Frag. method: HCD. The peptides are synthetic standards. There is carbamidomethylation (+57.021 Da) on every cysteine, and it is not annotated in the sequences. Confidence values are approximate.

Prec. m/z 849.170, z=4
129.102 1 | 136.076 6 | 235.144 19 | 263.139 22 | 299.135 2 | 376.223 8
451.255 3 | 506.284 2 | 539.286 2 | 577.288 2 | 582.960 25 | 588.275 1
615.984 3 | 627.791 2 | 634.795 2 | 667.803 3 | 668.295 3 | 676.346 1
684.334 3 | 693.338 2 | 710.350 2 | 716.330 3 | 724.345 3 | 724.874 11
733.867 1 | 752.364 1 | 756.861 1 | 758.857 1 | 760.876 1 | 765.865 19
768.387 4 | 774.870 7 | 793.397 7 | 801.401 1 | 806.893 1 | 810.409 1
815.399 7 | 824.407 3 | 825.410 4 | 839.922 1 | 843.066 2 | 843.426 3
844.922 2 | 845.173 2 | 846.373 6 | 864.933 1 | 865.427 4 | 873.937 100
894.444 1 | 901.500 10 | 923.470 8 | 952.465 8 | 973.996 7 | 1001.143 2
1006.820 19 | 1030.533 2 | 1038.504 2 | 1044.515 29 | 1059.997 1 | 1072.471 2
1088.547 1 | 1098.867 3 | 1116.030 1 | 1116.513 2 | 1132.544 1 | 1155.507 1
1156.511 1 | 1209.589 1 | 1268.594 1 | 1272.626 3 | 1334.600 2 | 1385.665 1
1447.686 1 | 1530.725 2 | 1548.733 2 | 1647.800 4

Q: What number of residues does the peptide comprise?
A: Its length is 31 residues.

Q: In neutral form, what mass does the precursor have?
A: It comes to 3392.651 Da, via (m/z − 1.00728) × 4.

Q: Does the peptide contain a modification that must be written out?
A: None.

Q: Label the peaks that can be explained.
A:
- 506.284: y4+
- 901.500: y8+
- 451.255: y8++
- 676.346: y12++
- 724.874: y13++ +P
- 768.387: y14++ +S
- 825.410: y15++ +N
- 873.937: y16++ +P
- 582.960: y16+++
- 923.470: y17++ +V
- 615.984: y17+++
- 973.996: y18++ +T
- 1030.533: y19++ +L
- 1272.626: y24++
- 894.444: y25+++ +H
- 952.465: y27+++ +SS
- 1006.820: y28+++ +Y
- 1044.515: y29+++ +L
- 1098.867: y30+++ +Y
- 263.139: b2+ +VY
- 376.223: b3+ +L
- 539.286: b4+ +Y
- 1132.544: b10+
- 1334.600: b12+ +SD
- 667.803: b12++
- 1447.686: b13+ +L
- 724.345: b13++
- 1548.733: b14+ +T
- 774.870: b14++
- 1647.800: b15+ +V
- 824.407: b15++
- 864.933: y16-H2O++
- 865.427: y16-NH3++
- 1530.725: b14-H2O+
- 765.865: b14-H2O++
- 815.399: b15-H2O++
- 235.144: a2+
- 844.922: parent-NH3++++
- 299.135: internal-PNS
- 136.076: imm(Y)
- 845.173: parent-NH3++++ isotope

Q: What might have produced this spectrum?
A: VYLYSSHPGQSDLTVPNSPPTHDPGLQPHPR
How sure: 99%

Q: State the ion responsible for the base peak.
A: The ion at m/z 873.937 is y16++, corresponding to the last 16 residues (PNSPPTHDPGLQPHPR), charge 2+.

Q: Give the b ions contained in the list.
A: b2, b3, b4, b10, b12, b13, b14 and b15.

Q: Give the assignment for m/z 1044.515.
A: The peak at m/z 1044.515 is assigned to y29+++, which represents the last 29 residues (LYSSHPGQSDLTVPNSPPTHDPGLQPHPR), charge 3+.

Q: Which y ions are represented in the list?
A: y4, y8, y12, y13, y14, y15, y16, y17, y18, y19, y24, y25, y27, y28, y29 and y30.